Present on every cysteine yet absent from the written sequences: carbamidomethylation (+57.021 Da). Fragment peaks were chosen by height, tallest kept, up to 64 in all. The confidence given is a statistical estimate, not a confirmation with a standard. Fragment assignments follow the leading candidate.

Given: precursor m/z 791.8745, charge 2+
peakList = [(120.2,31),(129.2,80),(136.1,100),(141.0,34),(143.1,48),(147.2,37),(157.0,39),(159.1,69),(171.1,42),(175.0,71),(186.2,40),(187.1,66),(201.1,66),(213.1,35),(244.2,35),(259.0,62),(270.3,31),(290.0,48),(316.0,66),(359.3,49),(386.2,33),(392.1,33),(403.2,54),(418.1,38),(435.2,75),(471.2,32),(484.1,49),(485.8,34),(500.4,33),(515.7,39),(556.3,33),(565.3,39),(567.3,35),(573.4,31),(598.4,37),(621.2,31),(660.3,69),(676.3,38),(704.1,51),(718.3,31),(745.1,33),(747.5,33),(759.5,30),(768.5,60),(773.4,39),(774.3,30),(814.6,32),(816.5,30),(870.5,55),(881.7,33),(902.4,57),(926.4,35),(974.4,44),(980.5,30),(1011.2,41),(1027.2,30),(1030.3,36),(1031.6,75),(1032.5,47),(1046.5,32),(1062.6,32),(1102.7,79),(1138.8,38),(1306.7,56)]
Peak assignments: 175.0: y(1) +R | 290.0: y(2) +D | 403.2: y(3) +L | 573.4: y(5) +AV | 660.3: y(6) +S | 773.4: y(7) +L | 902.4: y(8) +E | 1031.6: y(9) +E | 1102.7: y(10) +A | 1306.7: y(12) +GF | 157.0: y(1)-H2O | 316.0: b(3)-H2O | 120.2: imm F | 1032.5: y(9) isotope
Best candidate: EM(+15.99)GFAEELSAVLDR (firm, 99%)
Theoretical neutral mass: 1581.7345 Da; Precursor mass error: -0.0 ppm; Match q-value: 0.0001; From protein: tRNA adenosine deaminase (MSMEI_6162, I7GFN1); Residues: 152-165; Protein's organism: Mycolicibacterium smegmatis; Observed mass: 1581.734 Da; Order not fixed by the main ion series: E1-M2, G3-F4, A10-V11

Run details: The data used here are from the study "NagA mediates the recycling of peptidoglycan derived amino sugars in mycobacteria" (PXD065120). Material from Mycolicibacterium smegmatis was analysed. Experimental condition: material: whole cells; medium: Middlebrook 7H9; time: mid-exponential phase (OD600 0.8); genotype: nagA deletion mutant. The proteins were cleaved with trypsin. MS used: Orbitrap Fusion. MS2 resolution: low (0.5 m/z tolerance).